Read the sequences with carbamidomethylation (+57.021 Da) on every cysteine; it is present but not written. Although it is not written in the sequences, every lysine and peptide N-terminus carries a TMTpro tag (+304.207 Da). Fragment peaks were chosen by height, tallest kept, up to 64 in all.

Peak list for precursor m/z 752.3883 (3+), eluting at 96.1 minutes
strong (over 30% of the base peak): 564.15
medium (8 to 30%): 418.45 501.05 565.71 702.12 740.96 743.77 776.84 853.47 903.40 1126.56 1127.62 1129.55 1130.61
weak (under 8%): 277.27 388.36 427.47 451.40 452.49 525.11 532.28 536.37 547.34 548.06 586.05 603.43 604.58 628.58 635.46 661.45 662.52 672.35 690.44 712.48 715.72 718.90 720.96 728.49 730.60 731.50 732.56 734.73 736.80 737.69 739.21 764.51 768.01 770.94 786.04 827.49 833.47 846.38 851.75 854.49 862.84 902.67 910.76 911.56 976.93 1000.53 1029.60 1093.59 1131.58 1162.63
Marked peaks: 501.05 [b6(2+)], 564.15 [y10(2+)], 603.43 [b3], 672.35 [b4-H2O], 690.44 [b4], 702.12 [y12(2+)], 776.84 [b11(2+)], 833.47 [y7], 853.47 [b5], 854.49 [b5 iso1], 1000.53 [b6], 1029.60 [y9], 1126.56 [y10], 1129.55 [b7], 1130.61 [b7 iso1]
Candidates:
- ALNSYFEPPVEESALER (confidence 0.90)
Theoretical neutral mass: 2254.1442 Da
Mass error: -0.5 ppm
Share of listed intensity explained: 48%
Protein: Tyrosyl-DNA phosphodiesterase 2 (TDP2, O95551)
Protein positions: 57-73
Observed mass: 2254.143 Da
Residues the ladder does not order: A1-N3, P9-V10, E12-R17

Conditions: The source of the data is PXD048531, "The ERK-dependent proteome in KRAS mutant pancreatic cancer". Sample source (organism): Homo sapiens. Sample conditions: material: cultured cells; health: pancreatic ductal adenocarcinoma (KRAS mutant); extract: total peptides (global proteome); multiplexed conditions: SCH772984 1 uM vs vehicle (DMSO), 1 h and 24 h; fraction: 15. The peptides come from proteins digested with trypsin. Fragmentation: CID; instrument: Orbitrap Fusion Lumos. MS2 resolution: low (0.5 m/z tolerance).